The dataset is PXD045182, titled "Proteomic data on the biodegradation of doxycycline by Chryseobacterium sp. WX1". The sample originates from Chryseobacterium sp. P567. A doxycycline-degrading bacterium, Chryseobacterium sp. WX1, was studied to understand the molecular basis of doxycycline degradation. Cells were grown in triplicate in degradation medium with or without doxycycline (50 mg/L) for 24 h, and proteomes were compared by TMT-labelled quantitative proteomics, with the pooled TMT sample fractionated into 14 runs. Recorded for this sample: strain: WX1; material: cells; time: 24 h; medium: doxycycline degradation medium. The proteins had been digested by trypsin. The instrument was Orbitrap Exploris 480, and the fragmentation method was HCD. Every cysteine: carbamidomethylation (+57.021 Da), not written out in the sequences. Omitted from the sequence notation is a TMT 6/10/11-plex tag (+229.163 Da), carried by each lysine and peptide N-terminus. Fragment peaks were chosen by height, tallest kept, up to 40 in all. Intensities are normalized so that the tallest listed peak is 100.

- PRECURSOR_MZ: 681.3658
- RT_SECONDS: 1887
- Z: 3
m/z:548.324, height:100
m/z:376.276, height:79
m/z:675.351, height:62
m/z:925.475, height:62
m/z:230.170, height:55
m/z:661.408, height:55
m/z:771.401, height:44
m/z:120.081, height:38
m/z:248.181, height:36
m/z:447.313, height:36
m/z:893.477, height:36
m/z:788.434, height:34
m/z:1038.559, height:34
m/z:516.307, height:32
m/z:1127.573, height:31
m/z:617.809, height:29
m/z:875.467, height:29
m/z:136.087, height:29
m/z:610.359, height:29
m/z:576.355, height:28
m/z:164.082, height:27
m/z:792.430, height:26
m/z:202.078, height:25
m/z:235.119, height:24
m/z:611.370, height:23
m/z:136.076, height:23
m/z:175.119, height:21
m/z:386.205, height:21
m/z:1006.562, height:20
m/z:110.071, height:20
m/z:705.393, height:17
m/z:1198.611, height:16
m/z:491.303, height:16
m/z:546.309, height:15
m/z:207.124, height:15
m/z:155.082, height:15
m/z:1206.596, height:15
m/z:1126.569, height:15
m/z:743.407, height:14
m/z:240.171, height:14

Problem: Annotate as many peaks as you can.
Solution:
376.276 y1 +K
491.303 y2 +D
548.324 y3 +G
661.408 y4 +L
546.309 b3 +TSQ
675.351 b4 +E
788.434 b5 +L
875.467 b6 +S
771.401 b5-NH3
120.081 F immonium
230.170 cleaved tag

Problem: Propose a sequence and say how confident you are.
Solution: TSQELSSTNGFLGDK [99%]

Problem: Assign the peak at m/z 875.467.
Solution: The signal at m/z 875.467 corresponds to b6, namely the first 6 residues (TSQELS), charge 1+.

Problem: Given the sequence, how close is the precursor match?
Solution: Theoretical m/z 681.3651; mass error +1.1 ppm.

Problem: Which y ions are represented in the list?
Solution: y1, y2, y3 and y4.

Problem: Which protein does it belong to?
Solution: Glucose-1-phosphate thymidylyltransferase (EG352_13060, A0AAD1DW78, Chryseobacterium indologenes), residues 152 to 166; the same sequence is also encoded elsewhere (other genes: 1).